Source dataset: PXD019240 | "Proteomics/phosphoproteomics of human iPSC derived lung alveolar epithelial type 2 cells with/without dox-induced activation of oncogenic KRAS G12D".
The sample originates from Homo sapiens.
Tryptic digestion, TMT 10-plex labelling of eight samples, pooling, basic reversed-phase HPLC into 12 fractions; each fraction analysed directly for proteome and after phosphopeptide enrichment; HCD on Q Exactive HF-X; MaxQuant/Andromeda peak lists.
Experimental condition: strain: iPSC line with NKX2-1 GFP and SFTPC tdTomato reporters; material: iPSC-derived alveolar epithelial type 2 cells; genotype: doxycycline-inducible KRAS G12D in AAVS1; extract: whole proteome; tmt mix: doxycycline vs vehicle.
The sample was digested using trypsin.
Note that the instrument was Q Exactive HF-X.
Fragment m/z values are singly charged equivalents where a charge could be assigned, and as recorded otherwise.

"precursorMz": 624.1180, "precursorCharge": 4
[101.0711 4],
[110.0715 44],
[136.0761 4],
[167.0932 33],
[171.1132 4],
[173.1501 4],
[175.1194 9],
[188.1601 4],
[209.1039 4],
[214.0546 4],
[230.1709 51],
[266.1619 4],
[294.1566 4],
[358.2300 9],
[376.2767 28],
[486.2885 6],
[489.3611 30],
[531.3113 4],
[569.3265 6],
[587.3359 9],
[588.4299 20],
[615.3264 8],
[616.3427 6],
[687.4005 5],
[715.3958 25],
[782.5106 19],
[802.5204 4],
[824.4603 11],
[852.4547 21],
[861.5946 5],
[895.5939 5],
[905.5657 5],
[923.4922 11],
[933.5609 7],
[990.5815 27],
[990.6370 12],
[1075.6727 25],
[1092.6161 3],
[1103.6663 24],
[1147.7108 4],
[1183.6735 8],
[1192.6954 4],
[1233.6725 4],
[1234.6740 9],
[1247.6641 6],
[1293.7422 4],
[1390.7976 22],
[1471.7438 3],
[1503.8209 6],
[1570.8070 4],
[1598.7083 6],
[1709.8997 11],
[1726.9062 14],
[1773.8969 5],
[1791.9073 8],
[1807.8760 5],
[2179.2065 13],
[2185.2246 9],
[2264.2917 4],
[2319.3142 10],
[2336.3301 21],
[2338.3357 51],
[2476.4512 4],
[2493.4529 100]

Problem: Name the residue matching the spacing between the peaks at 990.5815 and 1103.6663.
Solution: It works out to 113.0848, which fits leucine or isoleucine (L/I) (residue mass 113.0841).

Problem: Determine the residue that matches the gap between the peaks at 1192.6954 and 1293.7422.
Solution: The gap amounts to 101.0468; the matching residue is threonine (T) at residue mass 101.0477.

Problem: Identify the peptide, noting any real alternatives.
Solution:
1. [TMT6plex]-QK[TMT6plex]SMGLPTSDEQK[TMT6plex]K[TMT6plex] [high]

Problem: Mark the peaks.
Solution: 101.0711 is imm. Q; 230.1709 is intact tag; 358.2300 is b1; 376.2767 is y1; 802.5204 is b3; 861.5946 is y3; 905.5657 is a4; 933.5609 is b4; 990.5815 is b5; 990.6370 is y4; 1075.6727 is a6; 1103.6663 is b6; 1192.6954 is y6; 1293.7422 is y7; 1390.7976 is y8; 1503.8209 is b10; 2493.4529 is p

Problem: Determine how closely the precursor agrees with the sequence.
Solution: Computed m/z 624.1184, giving -0.6 ppm error.

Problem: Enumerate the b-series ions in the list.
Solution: b1, b3, b4, b5, b6 and b10.